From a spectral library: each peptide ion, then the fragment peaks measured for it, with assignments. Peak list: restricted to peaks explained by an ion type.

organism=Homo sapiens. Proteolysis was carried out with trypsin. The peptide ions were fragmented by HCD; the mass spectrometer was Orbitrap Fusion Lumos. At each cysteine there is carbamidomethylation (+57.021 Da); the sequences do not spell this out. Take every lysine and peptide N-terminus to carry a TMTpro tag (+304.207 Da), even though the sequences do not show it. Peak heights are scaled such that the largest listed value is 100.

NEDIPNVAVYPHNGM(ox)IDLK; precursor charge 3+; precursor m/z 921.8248
110.071 7 imm. H
136.076 11 imm. Y
305.214 15 intact tag
311.171 14 internal PNV
349.162 7 internal PHN
382.209 15 internal PNVA
451.321 38 y1
564.405 20 y2
592.341 12 y8-CH4SO²⁺
624.341 7 y8²⁺
640.869 11 y9-CH4SO²⁺
663.327 48 b3
672.866 16 y9²⁺
673.369 16 y9²⁺ iso1
679.429 14 y3
776.411 100 b4
792.514 6 y4
932.573 7 y6-CH4SO
987.506 16 b6
996.573 6 y6
1046.616 16 y7-CH4SO
1086.573 15 b7
1110.615 11 y7
1157.610 17 b8
1256.674 33 b9
1280.729 24 y9-CH4SO
1344.725 13 y9
1419.742 12 b10
1420.746 16 b10 iso1
Est. probability: 99%

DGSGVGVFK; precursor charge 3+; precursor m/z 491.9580
120.081 39 imm. F
157.097 3 internal GV
299.698 13 y2²⁺
305.214 12 intact tag
420.242 42 b1
451.320 100 y1
477.263 4 b2
546.285 4 b3-H2O
564.296 10 b3
593.322 3 a4
598.389 81 y2
603.306 6 b4-H2O
621.317 85 b4
680.428 3 y3-NH3
692.390 13 a5
697.457 4 y3
720.385 20 b5
749.407 3 a6
754.479 10 y4
777.406 81 b6
848.480 4 a7
876.475 9 b7
Est. probability: 99%

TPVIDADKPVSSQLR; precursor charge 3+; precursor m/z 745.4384
175.119 22 y1
305.214 22 intact tag
378.267 12 a1
406.262 81 b1
590.325 12 y5
602.383 16 b3
609.878 70 y8²⁺
702.911 45 y10²⁺
703.412 51 y10²⁺ iso1
715.467 9 b4
724.934 18 b8²⁺
739.769 11 parent-NH3³⁺
786.447 35 y7
830.495 21 b5
915.026 51 y14²⁺
915.528 100 y14²⁺ iso1
1016.559 19 b7
1218.750 16 y8
1404.817 8 y10
1405.817 10 y10 iso1
1829.037 9 y14
Est. probability: 99%

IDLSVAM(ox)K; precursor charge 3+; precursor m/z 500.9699
267.682 30 y2-CH4SO²⁺
299.681 14 y2²⁺
303.201 18 y3-CH4SO²⁺
305.215 20 intact tag
335.200 6 y3²⁺
418.299 6 b1
451.321 100 y1
533.327 5 b2
534.358 29 y2-CH4SO
598.356 25 y2
605.395 28 y3-CH4SO
669.393 21 y3
832.511 25 b5
903.548 6 b6
Est. probability: 95%